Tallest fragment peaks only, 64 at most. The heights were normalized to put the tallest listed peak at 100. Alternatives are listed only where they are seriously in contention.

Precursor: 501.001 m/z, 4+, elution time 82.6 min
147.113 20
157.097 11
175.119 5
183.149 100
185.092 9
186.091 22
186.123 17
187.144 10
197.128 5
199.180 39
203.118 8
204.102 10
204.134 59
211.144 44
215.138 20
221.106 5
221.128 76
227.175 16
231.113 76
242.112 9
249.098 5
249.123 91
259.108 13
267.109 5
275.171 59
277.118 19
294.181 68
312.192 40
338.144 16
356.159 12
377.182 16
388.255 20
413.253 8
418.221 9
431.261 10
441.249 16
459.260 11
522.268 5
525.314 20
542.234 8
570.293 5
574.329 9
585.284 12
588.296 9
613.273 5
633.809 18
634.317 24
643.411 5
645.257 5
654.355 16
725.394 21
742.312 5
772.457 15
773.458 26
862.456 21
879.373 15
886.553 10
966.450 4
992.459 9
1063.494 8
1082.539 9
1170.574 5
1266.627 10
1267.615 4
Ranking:
1. EFPLTFPSGYHAEHLAGK 99%
Formula: C94H133N23O26; Backbone bonds with an ion: 13 of 17; Protein: Trigger factor (tig, Q9ZL49); Location: 216-233; Neutral mass: 1999.975 Da
Explained peaks: 147.113: y(1); 204.134: y(2); 275.171: y(3); 388.255: y(4); 525.314: y(5); 654.355: y(6); 725.394: y(7); 862.456: y(8); 1082.539: y(10); 585.284: y(11)^2; 1266.627: y(12); 633.809: y(12)^2; 277.118: b(2); 588.296: b(5); 186.123: y(2)-H2O; 259.108: b(2)-H2O; 356.159: b(3)-H2O; 570.293: b(5)-H2O; 249.123: a(2); 242.112: internal-PSG; 294.181: internal-PLT-H2O; 312.192: internal-PLT; 338.144: internal-HAE; 459.260: internal-FPLT; 542.234: internal-PSGYH; 613.273: internal-PSGYHA

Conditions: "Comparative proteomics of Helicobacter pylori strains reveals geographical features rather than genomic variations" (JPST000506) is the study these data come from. The sample: organism: Helicobacter pylori. Protein cleavage by trypsin.